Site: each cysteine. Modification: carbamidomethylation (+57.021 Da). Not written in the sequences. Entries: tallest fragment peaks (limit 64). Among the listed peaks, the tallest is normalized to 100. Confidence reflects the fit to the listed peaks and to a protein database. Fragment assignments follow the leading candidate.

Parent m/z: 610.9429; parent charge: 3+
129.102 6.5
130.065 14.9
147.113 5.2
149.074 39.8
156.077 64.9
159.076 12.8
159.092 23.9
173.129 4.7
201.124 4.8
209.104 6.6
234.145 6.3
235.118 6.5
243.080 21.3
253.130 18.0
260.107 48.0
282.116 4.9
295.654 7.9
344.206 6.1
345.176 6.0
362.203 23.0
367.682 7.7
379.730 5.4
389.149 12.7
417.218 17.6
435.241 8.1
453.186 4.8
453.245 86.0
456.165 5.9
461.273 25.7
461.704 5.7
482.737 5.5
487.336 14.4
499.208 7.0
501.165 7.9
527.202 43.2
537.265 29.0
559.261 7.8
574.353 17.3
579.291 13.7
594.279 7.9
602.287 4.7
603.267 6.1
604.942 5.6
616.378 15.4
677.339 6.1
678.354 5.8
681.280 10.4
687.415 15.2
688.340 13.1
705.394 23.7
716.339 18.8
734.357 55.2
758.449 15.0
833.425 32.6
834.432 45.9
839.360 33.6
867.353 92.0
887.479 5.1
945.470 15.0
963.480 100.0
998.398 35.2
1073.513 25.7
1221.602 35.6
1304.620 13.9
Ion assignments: y1 +H 156.08, y4 +PSL 453.25, y5++ +H 295.65, y6 +S 677.34, y7 +G 734.36, y7++ 367.68, y8 +V 833.43, y8++ 417.22, y9++ +M 482.74, y12 +PGW 1304.62, y13++ +A 688.34, b4 456.17, b5 +A 527.20, b7 +PG 681.28, b8 +W 867.35, b9 +M 998.40, y4-H2O 435.24, y7-H2O 716.34, a5 499.21, a8 839.36, precursor-H2O+++ 604.94, internal GT 159.08, internal SL-CO 173.13, internal SL 201.12, internal HA 209.10, internal HP 235.12, imm(W) 159.09
Possible identities:
#1 CGTHAPGWMVGSHPSLH - secure
Modifications: only the fixed ones
Chemical formula: C79H115N25O22S2
Monoisotopic mass: 1829.8090 Da
Error: -1.2 ppm
Share of listed intensity explained: 49%
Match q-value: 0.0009
Precursor neutral mass: 1829.807 Da

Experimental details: The sample is from Nematostella vectensis. The protein sample was treated with trypsin for digestion. The data come from Q Exactive. Fragment peaks have been charge-reduced to 1+ wherever their charge could be determined.